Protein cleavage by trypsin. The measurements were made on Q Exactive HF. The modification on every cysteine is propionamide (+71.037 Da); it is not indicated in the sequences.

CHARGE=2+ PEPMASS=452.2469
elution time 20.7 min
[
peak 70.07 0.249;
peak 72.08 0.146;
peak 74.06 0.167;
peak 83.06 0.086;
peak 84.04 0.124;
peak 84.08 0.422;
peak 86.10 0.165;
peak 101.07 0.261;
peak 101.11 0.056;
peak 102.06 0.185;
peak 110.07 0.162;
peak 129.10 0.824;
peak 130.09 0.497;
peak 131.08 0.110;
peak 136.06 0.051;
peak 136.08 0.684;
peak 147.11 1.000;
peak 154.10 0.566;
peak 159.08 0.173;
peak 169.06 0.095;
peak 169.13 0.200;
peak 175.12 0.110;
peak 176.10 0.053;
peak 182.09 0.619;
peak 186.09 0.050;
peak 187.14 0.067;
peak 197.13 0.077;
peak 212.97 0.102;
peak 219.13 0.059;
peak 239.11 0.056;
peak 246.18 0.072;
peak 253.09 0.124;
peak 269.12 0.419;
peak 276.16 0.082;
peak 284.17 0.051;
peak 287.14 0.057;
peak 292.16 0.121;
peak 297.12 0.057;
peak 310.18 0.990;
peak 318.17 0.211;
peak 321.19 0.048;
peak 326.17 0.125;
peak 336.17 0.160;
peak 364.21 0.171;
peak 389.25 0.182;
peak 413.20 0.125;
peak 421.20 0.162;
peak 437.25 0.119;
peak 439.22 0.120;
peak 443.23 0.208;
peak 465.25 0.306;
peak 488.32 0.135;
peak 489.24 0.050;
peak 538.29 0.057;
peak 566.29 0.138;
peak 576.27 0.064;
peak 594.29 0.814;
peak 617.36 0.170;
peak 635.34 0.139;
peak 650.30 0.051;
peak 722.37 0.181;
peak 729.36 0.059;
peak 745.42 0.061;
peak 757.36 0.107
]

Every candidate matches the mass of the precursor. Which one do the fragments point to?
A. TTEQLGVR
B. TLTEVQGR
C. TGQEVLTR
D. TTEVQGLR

C, that is, TGQEVLTR. b and y ions with a match: 1 for A, 1 for B, 8 for C and 1 for D.

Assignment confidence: confident
Peak annotations: 72.08 (immonium V), 74.06 (a1), 84.04 (immonium E-H2O), 86.10 (immonium L/I), 101.07 (immonium Q), 102.06 (immonium E), 131.08 (a2), 159.08 (b2), 175.12 (y1), 269.12 (b3-H2O), 276.16 (y2), 287.14 (b3), 364.21 (y6-H2O^2), 389.25 (y3), 488.32 (y4), 617.36 (y5), 745.42 (y6)